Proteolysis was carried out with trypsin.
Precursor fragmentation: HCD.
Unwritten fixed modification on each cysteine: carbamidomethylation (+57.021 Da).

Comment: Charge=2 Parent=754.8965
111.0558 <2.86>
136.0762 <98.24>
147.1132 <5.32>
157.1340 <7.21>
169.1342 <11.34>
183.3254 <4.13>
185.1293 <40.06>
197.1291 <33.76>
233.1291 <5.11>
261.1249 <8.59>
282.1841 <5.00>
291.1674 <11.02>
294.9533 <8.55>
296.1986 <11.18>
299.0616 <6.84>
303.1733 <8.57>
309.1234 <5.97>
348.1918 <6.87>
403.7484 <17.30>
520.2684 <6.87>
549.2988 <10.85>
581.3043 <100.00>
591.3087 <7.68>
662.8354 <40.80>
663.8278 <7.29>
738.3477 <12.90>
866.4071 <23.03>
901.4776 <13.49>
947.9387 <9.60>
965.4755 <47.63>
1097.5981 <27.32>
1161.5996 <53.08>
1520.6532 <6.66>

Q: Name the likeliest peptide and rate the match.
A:
1) IAYPVVQM(ox)ATQSGK [0.99]

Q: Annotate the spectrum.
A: imm Y 136.0762, y1 147.1132, a2 157.1340, PV-CO internal 169.1342, b2 185.1293, PV internal 197.1291, YP-CO internal 233.1291, YP internal 261.1249, y3 291.1674, PVV internal 296.1986, b3 348.1918, y11++ 581.3043, y6 591.3087, y12++ 662.8354, y7 738.3477, y8 866.4071, y9-CH4SO 901.4776, y9 965.4755, y11-CH4SO 1097.5981, y11 1161.5996

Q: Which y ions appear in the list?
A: y1, y3, y6, y7, y8, y9, y11 and y12.

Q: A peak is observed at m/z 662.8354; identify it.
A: m/z: 662.8354 | Ion: y12++ | Description: the last 12 residues (YPVVQMATQSGK), charge 2+

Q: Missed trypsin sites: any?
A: None.